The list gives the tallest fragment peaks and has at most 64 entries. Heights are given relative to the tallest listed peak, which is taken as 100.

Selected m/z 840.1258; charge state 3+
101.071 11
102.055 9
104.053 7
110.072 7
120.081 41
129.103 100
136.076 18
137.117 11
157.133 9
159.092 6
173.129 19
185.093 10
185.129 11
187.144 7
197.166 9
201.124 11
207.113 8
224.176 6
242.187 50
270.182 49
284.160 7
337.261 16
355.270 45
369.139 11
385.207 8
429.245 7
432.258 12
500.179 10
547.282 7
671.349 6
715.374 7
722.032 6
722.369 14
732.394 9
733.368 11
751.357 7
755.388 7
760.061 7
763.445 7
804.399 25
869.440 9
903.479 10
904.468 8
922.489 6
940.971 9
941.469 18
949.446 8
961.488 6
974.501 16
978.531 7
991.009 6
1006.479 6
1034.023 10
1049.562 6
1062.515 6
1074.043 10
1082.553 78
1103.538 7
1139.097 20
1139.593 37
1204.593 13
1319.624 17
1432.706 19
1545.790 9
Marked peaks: 102.055 = imm. E; 120.081 = imm. F; 129.103 = y1-H2O; 159.092 = imm. W; 173.129 = internal VT-CO; 185.093 = internal PS; 201.124 = internal VT; 224.176 = b2-H2O; 242.187 = b2; 270.182 = b5 2+; 284.160 = internal PSV; 337.261 = b3-H2O; 355.270 = b3; 385.207 = internal PSVT; 432.258 = y3; 547.282 = y4; 722.032 = y19 3+; 722.369 = y19 3+ iso1; 733.368 = y5; 804.399 = y6; 903.479 = y7; 940.971 = y16 2+; 941.469 = y16 2+ iso1; 974.501 = y8; 1034.023 = y18 2+; 1074.043 = y19-NH3 2+; 1082.553 = y19 2+; 1103.538 = y9; 1139.097 = y20 2+; 1139.593 = y20 2+ iso1; 1204.593 = y10; 1319.624 = y11; 1432.706 = y12; 1545.790 = y13
Top candidate: IKLPSVTSFILDTEAVAWDREK (confidence 0.99)
Modifications: none
Chemical formula: C115H184N28O35
Calculated mass: 2517.3479 Da
Intensity explained: 75%
Bonds covered: 16 of 21
Taxon: Homo sapiens
Observed mass: 2517.356 Da
Residues whose order the peaks leave open: I1-K2, T7-F9, R20-K22

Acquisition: Sampled organism(s): Homo sapiens. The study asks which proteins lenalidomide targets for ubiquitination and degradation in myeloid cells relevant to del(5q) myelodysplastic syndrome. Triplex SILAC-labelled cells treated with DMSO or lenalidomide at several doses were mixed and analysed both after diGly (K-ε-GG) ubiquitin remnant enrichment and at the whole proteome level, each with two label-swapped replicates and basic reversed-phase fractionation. Protease used: trypsin. Peptide fragmentation: HCD.